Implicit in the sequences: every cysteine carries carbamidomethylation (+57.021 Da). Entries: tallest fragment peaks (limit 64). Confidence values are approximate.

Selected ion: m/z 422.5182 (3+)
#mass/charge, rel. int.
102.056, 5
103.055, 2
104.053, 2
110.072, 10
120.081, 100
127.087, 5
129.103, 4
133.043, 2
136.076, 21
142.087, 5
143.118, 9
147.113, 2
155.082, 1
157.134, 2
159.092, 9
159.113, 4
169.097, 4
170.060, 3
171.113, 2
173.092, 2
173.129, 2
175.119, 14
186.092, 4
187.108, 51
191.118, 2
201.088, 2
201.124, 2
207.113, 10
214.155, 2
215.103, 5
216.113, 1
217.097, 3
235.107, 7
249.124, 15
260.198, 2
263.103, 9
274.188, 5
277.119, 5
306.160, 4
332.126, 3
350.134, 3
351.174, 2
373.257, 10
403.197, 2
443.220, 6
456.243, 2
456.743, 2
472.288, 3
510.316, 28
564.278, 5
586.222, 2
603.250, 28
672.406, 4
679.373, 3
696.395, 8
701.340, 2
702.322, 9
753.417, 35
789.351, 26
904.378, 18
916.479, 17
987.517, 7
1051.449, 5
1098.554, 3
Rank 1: DVFDSVCHMR
ID confidence: 0.99
Modifications: only the fixed ones | Elemental formula: C52H80N16O17S2 | Bonds covered: 8 of 9 | Source protein: UDP-N-acetylenolpyruvoylglucosamine reductase (murB, A0A330G9D4)
Annotation: 104.053 = imm. M; 110.072 = imm. H; 120.081 = imm. F; 133.043 = imm. C(cam); 175.119 = y1; 187.108 = a2; 215.103 = b2; 235.107 = int FD-CO; 263.103 = int FD; 306.160 = y2; 332.126 = int FDS-H2O; 350.134 = int FDS; 443.220 = y3; 586.222 = y4-NH3; 603.250 = y4; 702.322 = y5; 789.351 = y6; 904.378 = y7; 1051.449 = y8

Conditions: Species: Enterobacter cloacae. Conditions of this sample: strain: ATCC 23355; material: cell lysate; extract: streptavidin enrichment of click-labelled proteins. Digest: trypsin. Run on Q Exactive Plus. Processing: isotope clusters collapsed and converted to charge 1; other peaks left as measured.